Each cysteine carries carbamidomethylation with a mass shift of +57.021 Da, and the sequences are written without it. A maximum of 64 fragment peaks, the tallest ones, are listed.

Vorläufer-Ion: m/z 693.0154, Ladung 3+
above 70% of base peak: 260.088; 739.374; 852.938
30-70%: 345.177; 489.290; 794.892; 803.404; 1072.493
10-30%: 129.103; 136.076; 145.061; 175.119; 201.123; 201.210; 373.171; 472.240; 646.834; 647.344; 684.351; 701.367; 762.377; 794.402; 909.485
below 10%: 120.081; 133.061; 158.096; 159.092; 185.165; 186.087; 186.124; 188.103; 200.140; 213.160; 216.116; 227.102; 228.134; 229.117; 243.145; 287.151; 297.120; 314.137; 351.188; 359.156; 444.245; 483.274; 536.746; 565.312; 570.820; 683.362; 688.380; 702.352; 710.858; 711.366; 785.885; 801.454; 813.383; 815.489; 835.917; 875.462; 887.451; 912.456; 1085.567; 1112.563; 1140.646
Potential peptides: {"SGDIVQGQYSLVEPDGTRR": "very high, 99%"}
Mods: none; Mass error: +0.4 ppm; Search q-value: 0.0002; Taxon: Tenebrio molitor; Precursor neutral mass: 2076.024 Da; Residues the ladder does not order: S1-G2, Y9-E13, P14-D15, G16-R18
Assigned peaks:
ion	m/z
y1	175.119
y4	489.290
y6	701.367
y6 2+	351.188
y11 2+	646.834
y12 2+	710.858
y13 2+	739.374
y14 2+	803.404
y15 2+	852.938
y16 2+	909.485
b2	145.061
b3	260.088
b4	373.171
b5	472.240
y6-H2O	683.362
y7-NH3	813.383
y8-NH3	912.456
y10-NH3	1112.563
y12-NH3 2+	702.352
y14-H2O 2+	794.402
y14-NH3 2+	794.892
a4	345.177
a5	444.245
internal IV-CO	185.165
internal QG	186.087
internal VQ-CO	200.140
internal SL	201.123
internal IV	213.160
internal EP	227.102
internal VQ	228.134
internal DI	229.117
imm(Y)	136.076
y12 2+ isotope	711.366

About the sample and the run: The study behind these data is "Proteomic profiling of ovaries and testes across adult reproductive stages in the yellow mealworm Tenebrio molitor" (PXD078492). The sample was obtained from Tenebrio molitor. Sample conditions: material: ovary; time: 1 days post-eclosion. The sample was digested using trypsin. Run on Q Exactive HF, fragmented with HCD.